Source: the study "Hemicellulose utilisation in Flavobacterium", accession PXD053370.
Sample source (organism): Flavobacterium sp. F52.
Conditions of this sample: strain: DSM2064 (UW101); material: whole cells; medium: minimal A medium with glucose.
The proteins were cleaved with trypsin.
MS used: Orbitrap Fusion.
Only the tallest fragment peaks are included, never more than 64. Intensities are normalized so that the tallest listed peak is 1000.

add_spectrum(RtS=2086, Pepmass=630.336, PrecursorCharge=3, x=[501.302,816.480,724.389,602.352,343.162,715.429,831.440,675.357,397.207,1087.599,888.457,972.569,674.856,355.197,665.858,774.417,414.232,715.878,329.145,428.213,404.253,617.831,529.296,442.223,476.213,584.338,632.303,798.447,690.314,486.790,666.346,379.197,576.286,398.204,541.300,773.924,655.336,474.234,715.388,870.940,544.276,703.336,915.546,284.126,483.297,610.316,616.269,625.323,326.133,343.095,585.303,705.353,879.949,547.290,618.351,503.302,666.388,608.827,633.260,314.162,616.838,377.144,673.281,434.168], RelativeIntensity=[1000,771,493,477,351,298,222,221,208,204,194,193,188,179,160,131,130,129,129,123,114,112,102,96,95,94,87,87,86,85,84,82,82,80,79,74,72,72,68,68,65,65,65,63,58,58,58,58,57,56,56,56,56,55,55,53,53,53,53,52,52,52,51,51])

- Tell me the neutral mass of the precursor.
  Taking the proton mass 1.00728 off the m/z and then multiplying by 3 gives 1887.986 Da.

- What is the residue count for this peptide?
  The peptide has 17 residues.

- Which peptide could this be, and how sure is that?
  LNDVVNFDGVTLTPEKK
Probability correct: 99%
Lower-ranked matches: none found

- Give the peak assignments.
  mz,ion
326.13,b3-NH3
329.15,internal NDV
343.16,b3
355.20,internal PEK
377.14,internal NFD
404.25,y3
414.23,a4
428.21,internal NDVV
434.17,internal NFDG
442.22,b4
476.21,internal VNFD
483.30,y4-H2O
486.79,y9 2+
501.30,y4
541.30,b5
584.34,y5-H2O
602.35,y5
608.83,y11-H2O 2+
617.83,y11 2+
655.34,b6
665.86,y12-H2O 2+
666.35,y12-NH3 2+
674.86,y12 2+
675.36,y12 2+ isotope
715.39,y13-H2O 2+
715.43,y6
715.88,y13-NH3 2+
724.39,y13 2+
773.92,y14 2+
816.48,y7
831.44,y15 2+
879.95,y16-NH3 2+
888.46,y16 2+
915.55,y8
972.57,y9
1087.60,y10

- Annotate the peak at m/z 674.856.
  The peak at m/z 674.856 comes from y12 2+, that is, the last 12 residues (NFDGVTLTPEKK), charge 2+.